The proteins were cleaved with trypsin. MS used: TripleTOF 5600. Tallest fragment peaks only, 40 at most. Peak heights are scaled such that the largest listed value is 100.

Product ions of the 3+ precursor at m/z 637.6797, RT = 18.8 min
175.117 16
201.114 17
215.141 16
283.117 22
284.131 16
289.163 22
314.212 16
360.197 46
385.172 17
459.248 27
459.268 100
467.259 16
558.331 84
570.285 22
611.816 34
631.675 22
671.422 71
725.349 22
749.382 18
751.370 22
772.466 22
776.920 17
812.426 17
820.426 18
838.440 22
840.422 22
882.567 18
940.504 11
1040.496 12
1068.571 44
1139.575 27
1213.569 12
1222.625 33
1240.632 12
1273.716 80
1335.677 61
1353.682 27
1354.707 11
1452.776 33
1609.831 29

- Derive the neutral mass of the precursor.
  The calculation (m/z − 1.00728) × 3 returns 1910.017 Da.

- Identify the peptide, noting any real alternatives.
  - VAGDRPELTEATIVVAGGR (prob. 99%)

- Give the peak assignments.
  175.12 → y1
289.16 → y3
360.20 → y4
459.27 → y5
558.33 → y6
570.29 → b11^2
611.82 → b12-H2O^2
631.68 → p-H2O^3
671.42 → y7
725.35 → b7
772.47 → y8
820.43 → b8-H2O
838.44 → b8
1139.58 → b11
1222.63 → b12-H2O
1240.63 → b12
1335.68 → b13-H2O
1353.68 → b13
1452.78 → b14

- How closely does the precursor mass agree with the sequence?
  Using the theoretical m/z of 637.6813, one obtains an error of -2.5 ppm.

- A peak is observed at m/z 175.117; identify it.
  The peak at m/z 175.117 is y1: the last residue (R), charge 1+.